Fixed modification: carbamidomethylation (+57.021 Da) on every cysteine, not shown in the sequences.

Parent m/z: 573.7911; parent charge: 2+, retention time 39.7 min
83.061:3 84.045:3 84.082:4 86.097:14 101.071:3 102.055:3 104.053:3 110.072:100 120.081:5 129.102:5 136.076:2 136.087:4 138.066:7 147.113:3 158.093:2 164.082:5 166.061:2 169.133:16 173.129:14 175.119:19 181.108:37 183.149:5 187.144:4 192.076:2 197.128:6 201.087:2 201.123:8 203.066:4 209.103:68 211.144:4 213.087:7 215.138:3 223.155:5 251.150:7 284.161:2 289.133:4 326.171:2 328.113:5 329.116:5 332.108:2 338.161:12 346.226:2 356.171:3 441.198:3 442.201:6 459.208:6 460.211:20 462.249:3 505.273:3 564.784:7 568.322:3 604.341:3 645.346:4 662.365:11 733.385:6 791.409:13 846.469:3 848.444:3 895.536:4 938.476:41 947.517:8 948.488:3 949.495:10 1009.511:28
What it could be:
  HAFESLGVMR, 99%
Molecular formula: C50H79N15O14S; Calculated monoisotopic mass: 1145.5652 Da; Mass error: +2.2 ppm; Intensity explained: 62%; Backbone bonds with an ion: 6 of 9; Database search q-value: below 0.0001; Taxon: Myxococcus xanthus; Residues whose order the peaks leave open: S5-L6, G7-M9
Peak identities:
imm(E-H2O)	84.045
imm(L/I)	86.097
imm(E)	102.055
imm(M)	104.053
imm(H)	110.072
imm(F)	120.081
y1-NH3	158.093
y1	175.119
a2	181.108
b2	209.103
y2-NH3	289.133
b3-H2O	338.161
b3	356.171
y4	462.249
p-H2O(2+)	564.784
y6	662.365
y7	791.409
y8	938.476
y9	1009.511
Probably co-isolated: TVTLEVSSGVR, 2+, precursor 574.32. Ions: b2 201.123, y5 505.273, y6 604.341, y7 733.385, y8 846.469, y9 947.517

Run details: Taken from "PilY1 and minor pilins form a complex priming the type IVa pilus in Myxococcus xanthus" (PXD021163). Taxon: Myxococcus xanthus DK 1622. Sample details: strain: DK1622 derivative. For digestion, trypsin was used. Acquired on Q Exactive.